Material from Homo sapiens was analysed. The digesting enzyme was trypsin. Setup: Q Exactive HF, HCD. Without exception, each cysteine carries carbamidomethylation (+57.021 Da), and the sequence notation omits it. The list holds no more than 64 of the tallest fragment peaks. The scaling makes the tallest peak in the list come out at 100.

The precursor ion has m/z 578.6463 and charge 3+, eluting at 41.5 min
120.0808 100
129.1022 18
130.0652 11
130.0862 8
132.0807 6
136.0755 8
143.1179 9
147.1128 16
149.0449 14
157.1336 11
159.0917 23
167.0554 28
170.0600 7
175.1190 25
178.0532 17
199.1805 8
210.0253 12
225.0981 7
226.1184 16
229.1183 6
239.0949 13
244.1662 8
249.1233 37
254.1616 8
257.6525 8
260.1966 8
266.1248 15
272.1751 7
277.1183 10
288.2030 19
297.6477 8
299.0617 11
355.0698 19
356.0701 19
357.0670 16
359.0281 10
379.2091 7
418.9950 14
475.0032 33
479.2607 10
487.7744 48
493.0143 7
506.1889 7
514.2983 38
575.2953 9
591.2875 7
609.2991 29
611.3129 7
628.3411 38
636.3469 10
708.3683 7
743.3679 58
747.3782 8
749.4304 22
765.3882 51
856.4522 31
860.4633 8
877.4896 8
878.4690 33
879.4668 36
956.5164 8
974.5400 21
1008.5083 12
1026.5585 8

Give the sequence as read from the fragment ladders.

The 3+ precursor ion, m/z 578.6463, has neutral mass 1732.917 Da.

y series (read from the C-terminus; start 19.018, water plus a proton):
y1 175.1190: +156.1012 = R
y2 288.2030: +113.0840 = L/I
y4 514.2983: +226.0953 = a gap, perhaps E + P
y5 628.3411: +114.0428 = N
y6 743.3679: +115.0268 = D
y7 856.4522: +113.0843 = L/I
y9 1026.5585: +170.1063 = a gap, perhaps A + V, or G + L/I
From the last y ion to the whole peptide (MH+): 707.37 = a gap that this step does not resolve

For the b series, read from the N-terminus and start from a proton (1.007):
b2 266.1248: +265.1175 = a gap, perhaps H + Q
b3 379.2091: +113.0843 = L/I
b5 609.2991: +230.0900 = a gap, perhaps E + T, or M + V
b6 708.3683: +99.0692 = V
b7 765.3882: +57.0199 = G
b8 878.4690: +113.0808 = L/I

Together the steps give [gap 265.1175]L[gap 230.0900]VGLLDN[gap 226.0953]LR, with each open stretch written as its mass. Read L as L or I.

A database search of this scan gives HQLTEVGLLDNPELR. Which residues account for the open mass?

Gap 265.1175 -> HQ (265.117)
Gap 230.0900 -> TE (230.090)
Gap 226.0953 -> PE (226.095)
Total: 1732.911 Da calculated, 1732.917 Da from the precursor.

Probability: 0.99
Matched peaks:
* 175.1190 = y_1
* 229.1183 = internal EV
* 257.6525 = y_4^2
* 266.1248 = b_2
* 288.2030 = y_2
* 379.2091 = b_3
* 514.2983 = y_4
* 591.2875 = b_5-H2O
* 609.2991 = b_5
* 611.3129 = y_5-NH3
* 628.3411 = y_5
* 708.3683 = b_6
* 743.3679 = y_6
* 747.3782 = b_7-H2O
* 765.3882 = b_7
* 856.4522 = y_7
* 860.4633 = b_8-H2O
* 878.4690 = b_8
* 879.4668 = b_8+i
* 1026.5585 = y_9